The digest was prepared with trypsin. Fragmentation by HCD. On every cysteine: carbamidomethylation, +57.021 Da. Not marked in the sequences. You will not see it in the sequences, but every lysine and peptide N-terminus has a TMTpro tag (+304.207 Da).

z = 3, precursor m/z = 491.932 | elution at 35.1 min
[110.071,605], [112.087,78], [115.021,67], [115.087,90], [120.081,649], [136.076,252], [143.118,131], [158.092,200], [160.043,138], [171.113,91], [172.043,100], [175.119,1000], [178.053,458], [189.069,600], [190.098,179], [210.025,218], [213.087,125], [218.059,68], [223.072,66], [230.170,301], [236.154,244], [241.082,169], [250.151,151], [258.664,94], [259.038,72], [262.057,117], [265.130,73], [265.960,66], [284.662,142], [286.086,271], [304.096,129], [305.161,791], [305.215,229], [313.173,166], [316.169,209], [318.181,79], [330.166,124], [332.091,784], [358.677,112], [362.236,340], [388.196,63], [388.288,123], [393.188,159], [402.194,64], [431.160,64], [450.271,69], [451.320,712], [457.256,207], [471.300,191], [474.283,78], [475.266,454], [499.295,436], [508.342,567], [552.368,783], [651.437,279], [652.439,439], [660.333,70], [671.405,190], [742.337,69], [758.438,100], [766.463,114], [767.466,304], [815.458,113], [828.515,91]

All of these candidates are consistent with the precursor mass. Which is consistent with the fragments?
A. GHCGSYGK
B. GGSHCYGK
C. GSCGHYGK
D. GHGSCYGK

Chosen: A (GHCGSYGK). Matched b and y ion counts: 11 for A, 5 for B, 5 for C and 7 for D.

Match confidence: near certain
Ion assignments: {"110.071": "immonium H", "136.076": "immonium Y", "250.151": "b2^2", "305.215": "whole tag", "330.166": "b3^2", "358.677": "b4^2", "362.236": "b1", "393.188": "b5-H2O^2", "402.194": "b5^2", "451.320": "y1", "471.300": "a2", "499.295": "b2", "508.342": "y2", "671.405": "y3", "758.438": "y4", "815.458": "y5"}